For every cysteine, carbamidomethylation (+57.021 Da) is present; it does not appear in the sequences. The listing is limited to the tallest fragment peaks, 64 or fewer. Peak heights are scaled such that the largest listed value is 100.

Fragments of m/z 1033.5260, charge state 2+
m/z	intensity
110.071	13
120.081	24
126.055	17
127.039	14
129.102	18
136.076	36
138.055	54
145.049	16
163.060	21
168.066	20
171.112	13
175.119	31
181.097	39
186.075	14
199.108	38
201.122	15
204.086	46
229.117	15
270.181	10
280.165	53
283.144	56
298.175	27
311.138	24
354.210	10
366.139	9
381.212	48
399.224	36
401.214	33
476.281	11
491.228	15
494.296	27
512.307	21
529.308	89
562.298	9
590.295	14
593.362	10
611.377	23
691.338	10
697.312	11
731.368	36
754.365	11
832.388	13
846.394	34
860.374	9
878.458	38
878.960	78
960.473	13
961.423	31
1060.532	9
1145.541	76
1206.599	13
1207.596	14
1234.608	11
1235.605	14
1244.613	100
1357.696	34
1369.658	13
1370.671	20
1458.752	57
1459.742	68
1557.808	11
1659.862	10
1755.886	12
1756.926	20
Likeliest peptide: FYPTVTIVIADDSDKPER
P(correct): 0.99
Lower-ranked matches: -
Modified residues: none | Formula: C93H144N22O31 | Error: +0.3 ppm | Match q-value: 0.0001 | Observed mass: 2065.037 Da
Explained peaks: 120.081 = imm(F); 136.076 = imm(Y); 171.112 = int(PT-CO); 175.119 = y1; 181.097 = int(PT-H2O); 199.108 = int(PT); 201.122 = int(TV); 280.165 = int(PTV-H2O); 283.144 = a2; 298.175 = int(PTV); 311.138 = b2; 399.224 = int(PTVT); 401.214 = y3; 491.228 = b4-H2O; 512.307 = int(PTVTI); 529.308 = y4; 590.295 = b5-H2O; 611.377 = int(PTVTIV); 691.338 = b6-H2O; 731.368 = y6; 846.394 = y7; 878.458 = y16++; 878.960 = y16++ iso1; 961.423 = y8; 1145.541 = y10; 1244.613 = y11; 1357.696 = y12; 1458.752 = y13; 1557.808 = y14

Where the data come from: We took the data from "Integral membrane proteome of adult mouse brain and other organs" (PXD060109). This one is from Mus musculus. Recorded for this sample: genotype: wild type; material: intestine; extract: integral membrane fraction (carbonate-extracted); time: adult. The protease used was trypsin.